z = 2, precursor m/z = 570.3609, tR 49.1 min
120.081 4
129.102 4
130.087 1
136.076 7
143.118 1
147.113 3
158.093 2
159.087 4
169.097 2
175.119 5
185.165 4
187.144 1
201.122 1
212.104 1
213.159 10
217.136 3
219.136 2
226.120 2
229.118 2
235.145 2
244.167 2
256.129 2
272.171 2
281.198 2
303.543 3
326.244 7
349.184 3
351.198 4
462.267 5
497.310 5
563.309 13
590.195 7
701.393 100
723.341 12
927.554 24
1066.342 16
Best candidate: LVLIPASSLAR (90%)
Mods: none | Chemical formula: C52H94N14O14 | Calculated mass: 1138.7074 Da | Source protein: Glyoxysomal processing protease, glyoxysomal (CHLRE_12g548200v5, A0A2K3D6D8) | Residues whose order the peaks leave open: L1-V2, P5-A10
Peak annotations: y1-NH3 at 158.09 | internal PA at 169.10 | y1 at 175.12 | a2 at 185.17 | internal SL at 201.12 | b2 at 213.16 | internal PAS at 256.13 | b3 at 326.24 | y7 2+ at 351.20 | y7 at 701.39 | y9 at 927.55

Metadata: The sample originates from Chlamydomonas reinhardtii. Protease used: trypsin. The mass spectrometer was Q Exactive HF.